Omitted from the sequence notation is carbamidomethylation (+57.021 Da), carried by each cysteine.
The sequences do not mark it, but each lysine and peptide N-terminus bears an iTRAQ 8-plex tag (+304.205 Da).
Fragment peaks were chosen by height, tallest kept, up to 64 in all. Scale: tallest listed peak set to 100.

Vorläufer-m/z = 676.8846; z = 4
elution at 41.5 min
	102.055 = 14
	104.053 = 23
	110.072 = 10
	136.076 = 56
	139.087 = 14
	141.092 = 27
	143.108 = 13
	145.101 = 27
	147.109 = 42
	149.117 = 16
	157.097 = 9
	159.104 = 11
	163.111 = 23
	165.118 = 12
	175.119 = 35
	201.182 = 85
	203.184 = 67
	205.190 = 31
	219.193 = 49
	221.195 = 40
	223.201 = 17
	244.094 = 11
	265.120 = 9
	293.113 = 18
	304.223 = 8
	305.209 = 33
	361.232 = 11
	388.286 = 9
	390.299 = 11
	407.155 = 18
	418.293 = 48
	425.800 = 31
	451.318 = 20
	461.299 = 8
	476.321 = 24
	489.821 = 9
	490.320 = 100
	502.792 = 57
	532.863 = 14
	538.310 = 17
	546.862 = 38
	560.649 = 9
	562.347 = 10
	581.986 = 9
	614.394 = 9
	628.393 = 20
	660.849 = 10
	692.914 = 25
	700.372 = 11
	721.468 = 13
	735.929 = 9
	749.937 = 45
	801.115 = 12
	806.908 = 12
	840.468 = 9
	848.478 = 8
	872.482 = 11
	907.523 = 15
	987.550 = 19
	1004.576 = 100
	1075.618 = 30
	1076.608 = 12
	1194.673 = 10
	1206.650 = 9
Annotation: y1 at 175.119 | y3 2+ at 361.232 | y5 at 907.523 | y6 at 1004.576 | y6 2+ at 502.792 | y7 at 1075.618 | y7 2+ at 538.310 | y8 at 1206.650 | y9 2+ at 660.849 | y11 2+ at 806.908 | b1 at 418.293 | b2 2+ at 425.800 | b3 2+ at 490.320 | b4 2+ at 546.862 | b5 2+ at 628.393 | b6 2+ at 692.914 | b7 2+ at 749.937 | y6-NH3 at 987.550 | a1 at 390.299 | internal-YE-CO at 265.120 | internal-YE at 293.113 | internal-YEN at 407.155 | internal-KE at 562.347 | immonium E at 102.055 | immonium M at 104.053 | immonium Y at 136.076 | whole tag at 305.209
Interpretation: LKEIYENMAPGENKR (prob. 99%)
PTMs: only the fixed ones | Formula: C98[13C]21H198N31[15N]3O34S | Precursor error: -2.0 ppm | Intensity explained: 53% | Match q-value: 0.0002

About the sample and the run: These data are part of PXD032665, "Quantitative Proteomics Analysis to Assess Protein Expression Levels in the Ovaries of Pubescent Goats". The sample was sourced from Capra hircus. Recorded for this sample: strain: Anhui white goat; material: ovary; itraq mix: prepubertal and pubertal ovaries. Protease for the digest: trypsin. Mass spectrometer: Q Exactive HF.